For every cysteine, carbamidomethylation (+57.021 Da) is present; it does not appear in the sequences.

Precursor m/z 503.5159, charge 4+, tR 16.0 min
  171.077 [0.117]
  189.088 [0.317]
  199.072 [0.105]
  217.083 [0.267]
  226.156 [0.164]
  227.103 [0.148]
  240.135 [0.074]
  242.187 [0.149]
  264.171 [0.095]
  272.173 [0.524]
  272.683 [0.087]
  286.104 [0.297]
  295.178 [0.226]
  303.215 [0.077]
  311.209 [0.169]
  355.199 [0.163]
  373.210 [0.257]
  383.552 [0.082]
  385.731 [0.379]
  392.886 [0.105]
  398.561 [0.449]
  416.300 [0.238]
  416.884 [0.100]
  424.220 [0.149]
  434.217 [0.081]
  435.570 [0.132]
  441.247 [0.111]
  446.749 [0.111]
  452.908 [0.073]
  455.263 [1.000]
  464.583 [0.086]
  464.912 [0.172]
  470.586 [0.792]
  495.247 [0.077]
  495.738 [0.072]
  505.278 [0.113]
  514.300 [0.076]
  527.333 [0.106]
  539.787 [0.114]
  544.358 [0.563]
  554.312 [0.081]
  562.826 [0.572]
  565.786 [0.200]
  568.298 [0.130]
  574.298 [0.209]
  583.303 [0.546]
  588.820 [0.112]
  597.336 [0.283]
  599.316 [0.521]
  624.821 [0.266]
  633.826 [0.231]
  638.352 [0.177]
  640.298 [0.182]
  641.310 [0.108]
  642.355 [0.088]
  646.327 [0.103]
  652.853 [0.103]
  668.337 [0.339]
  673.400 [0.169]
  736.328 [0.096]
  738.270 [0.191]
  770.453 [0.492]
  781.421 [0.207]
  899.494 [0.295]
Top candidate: RALTDPVQGAPCSAEALVR (confidence 40%)
Observed mass: 2010.034 Da
Fragment assignments: 373.210 (y7²⁺); 441.247 (b8²⁺); 505.278 (b10²⁺); 565.786 (y11²⁺); 624.821 (b12-H2O²⁺); 633.826 (b12²⁺); 668.337 (b13-H2O²⁺)

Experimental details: Sample organism: Mus musculus. Recorded for this sample: strain: C57; material: sensorimotor cortex homogenate; treatment: monomeric alpha-synuclein (control); time: 3 months post-injection; extract: phosphopeptide enrichment (PolyMAC). Proteolysis was carried out with trypsin. Peptides were fragmented with HCD and the spectra were recorded on Orbitrap Fusion Lumos.